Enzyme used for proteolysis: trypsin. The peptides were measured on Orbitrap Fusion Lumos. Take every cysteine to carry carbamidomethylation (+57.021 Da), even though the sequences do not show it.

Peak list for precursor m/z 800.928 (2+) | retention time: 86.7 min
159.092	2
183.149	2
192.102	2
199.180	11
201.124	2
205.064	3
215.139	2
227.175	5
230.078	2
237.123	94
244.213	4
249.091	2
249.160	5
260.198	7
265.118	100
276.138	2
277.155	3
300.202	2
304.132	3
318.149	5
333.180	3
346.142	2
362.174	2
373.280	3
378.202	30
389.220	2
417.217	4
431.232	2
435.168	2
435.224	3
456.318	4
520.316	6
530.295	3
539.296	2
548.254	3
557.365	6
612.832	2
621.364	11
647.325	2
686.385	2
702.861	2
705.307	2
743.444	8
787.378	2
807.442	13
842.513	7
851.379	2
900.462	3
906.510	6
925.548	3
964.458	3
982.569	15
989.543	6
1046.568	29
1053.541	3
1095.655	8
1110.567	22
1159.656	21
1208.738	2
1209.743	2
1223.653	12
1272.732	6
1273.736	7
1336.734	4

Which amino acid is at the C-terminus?
It is lysine (K).

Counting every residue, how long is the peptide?
It contains 13 residues.

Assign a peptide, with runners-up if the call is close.
TYILGM[+15.9949]VWTM[+15.9949]ILK 99%

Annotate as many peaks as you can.
imm W	159.092
int IL-CO	199.180
int GM[+15.9949]	205.064
int IL	227.175
a2	237.123
int TM[+15.9949]	249.091
int YI-CO	249.160
y2	260.198
b2	265.118
int YI	277.155
int GM[+15.9949]V	304.132
int LGM[+15.9949]	318.149
int TM[+15.9949]I	362.174
y3	373.280
b3	378.202
int LGM[+15.9949]V	417.217
int ILGM[+15.9949]	431.232
int WTM[+15.9949]	435.168
y4-CH4SO	456.318
y4	520.316
b5-H2O	530.295
int WTM[+15.9949]I	548.254
y5-CH4SO	557.365
y5	621.364
y6-CH4SO	743.444
y6	807.442
y7-CH4SO	842.513
y7	906.510
y8-CH4SO	989.543
y9-CH4SO	1046.568
y8	1053.541
y9	1110.567
y10-CH4SO	1159.656
y10	1223.653
y11-CH4SO	1272.732
y11-CH4SO isotope	1273.736
y11	1336.734

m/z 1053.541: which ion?
Ion: y8. m/z: 1053.541. Corresponds to the last 8 residues (MVWTMILK), charge 1+.

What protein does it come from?
Actinin-like protein, putative (EHI_164440, C4M1S6), residues 21 to 33; it is shared, with other genes numbering 1.

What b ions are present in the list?
b2 and b3.

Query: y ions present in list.
y2, y3, y4, y5, y6, y7, y8, y9, y10 and y11.